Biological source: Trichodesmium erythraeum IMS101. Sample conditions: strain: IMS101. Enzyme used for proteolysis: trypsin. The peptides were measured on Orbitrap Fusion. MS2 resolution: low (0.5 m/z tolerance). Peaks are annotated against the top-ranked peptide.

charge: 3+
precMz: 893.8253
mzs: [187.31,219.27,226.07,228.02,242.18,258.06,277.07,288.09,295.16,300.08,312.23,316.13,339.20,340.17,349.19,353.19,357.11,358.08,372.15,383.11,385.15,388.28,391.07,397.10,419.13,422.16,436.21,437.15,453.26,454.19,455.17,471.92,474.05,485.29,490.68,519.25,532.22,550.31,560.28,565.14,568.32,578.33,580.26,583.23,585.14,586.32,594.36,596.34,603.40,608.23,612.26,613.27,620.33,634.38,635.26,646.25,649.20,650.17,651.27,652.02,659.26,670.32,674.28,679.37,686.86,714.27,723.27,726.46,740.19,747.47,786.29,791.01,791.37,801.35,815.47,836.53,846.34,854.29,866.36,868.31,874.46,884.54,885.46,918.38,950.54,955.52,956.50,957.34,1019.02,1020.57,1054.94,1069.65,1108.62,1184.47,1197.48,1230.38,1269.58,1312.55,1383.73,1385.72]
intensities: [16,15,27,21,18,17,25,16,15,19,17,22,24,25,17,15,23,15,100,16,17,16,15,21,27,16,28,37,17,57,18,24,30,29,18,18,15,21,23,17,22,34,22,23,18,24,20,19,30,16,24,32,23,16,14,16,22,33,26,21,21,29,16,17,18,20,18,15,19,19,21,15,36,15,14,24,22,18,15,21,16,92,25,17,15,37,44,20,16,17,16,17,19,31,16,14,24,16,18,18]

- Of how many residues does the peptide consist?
  24 residues.

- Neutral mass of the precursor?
  Neutral mass = 3 × (m/z − 1.00728) = 2678.454 Da.

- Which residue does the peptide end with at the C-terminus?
  K = lysine.

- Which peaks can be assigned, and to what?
  372.15 → y(3)
485.29 → y(4)
613.27 → y(5)
726.46 → y(6)
884.54 → y(8)
955.52 → y(9)
1383.73 → y(13)
454.19 → b(4)
1020.57 → b(9)
258.06 → y(2)-17
596.34 → y(5)-17
226.07 → b(2)-18
436.21 → b(4)-18
437.15 → b(4)-17
455.17 → b(4)+i
885.46 → y(8)+i

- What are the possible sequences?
  DKPIPEILNYLADEIAGTIQLPQK [confident]

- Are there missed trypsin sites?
  Count: 0.

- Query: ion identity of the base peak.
  Ion: y(3). m/z: 372.15. Corresponds to the last 3 residues (PQK), charge 1+.

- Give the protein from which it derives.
  Uncharacterized protein (Tery_1787, Q114M8), residues 86 to 109.